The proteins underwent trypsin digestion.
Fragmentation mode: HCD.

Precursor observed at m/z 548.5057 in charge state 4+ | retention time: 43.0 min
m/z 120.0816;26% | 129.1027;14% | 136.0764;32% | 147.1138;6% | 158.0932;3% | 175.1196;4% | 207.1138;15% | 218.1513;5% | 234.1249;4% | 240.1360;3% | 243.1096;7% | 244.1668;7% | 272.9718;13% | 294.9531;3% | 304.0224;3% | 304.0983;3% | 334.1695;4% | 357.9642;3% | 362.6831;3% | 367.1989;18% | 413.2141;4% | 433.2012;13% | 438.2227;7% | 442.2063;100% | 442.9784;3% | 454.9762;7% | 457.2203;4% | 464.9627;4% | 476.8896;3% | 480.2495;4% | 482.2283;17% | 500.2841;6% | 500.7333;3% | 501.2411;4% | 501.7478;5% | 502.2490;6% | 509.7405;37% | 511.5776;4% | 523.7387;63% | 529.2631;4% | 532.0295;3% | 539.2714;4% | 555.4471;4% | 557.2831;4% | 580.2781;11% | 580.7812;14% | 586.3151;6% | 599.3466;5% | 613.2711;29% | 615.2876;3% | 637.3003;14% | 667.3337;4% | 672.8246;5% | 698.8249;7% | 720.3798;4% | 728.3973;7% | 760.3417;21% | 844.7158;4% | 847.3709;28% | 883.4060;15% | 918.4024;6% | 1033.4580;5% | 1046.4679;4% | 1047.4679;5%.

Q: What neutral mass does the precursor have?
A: Taking the proton mass 1.00728 off the m/z and then multiplying by 4 gives 2189.994 Da.

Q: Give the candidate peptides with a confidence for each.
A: {"RSGHTQTDYINASFMDGYK": 0.99}

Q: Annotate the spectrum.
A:
* 147.1138 = y1+
* 367.1989 = y3+
* 482.2283 = y4+
* 613.2711 = y5+
* 760.3417 = y6+
* 847.3709 = y7+
* 918.4024 = y8+
* 438.2227 = b4+
* 539.2714 = b5+
* 667.3337 = b6+
* 334.1695 = b6++
* 883.4060 = b8+
* 442.2063 = b8++
* 1046.4679 = b9+
* 523.7387 = b9++
* 580.2781 = b10++
* 637.3003 = b11++
* 672.8246 = b12++
* 129.1027 = y1-H2O+
* 433.2012 = b8-H2O++
* 304.0983 = int. MDG
* 120.0816 = Imm-F
* 136.0764 = Imm-Y
* 580.7812 = b10++ isotope

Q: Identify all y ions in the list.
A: y1, y3, y4, y5, y6, y7 and y8.

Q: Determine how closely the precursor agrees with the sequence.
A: Error in ppm: +6.2 (calculated m/z 548.5023).

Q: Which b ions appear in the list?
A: b4, b5, b6, b8, b9, b10, b11 and b12.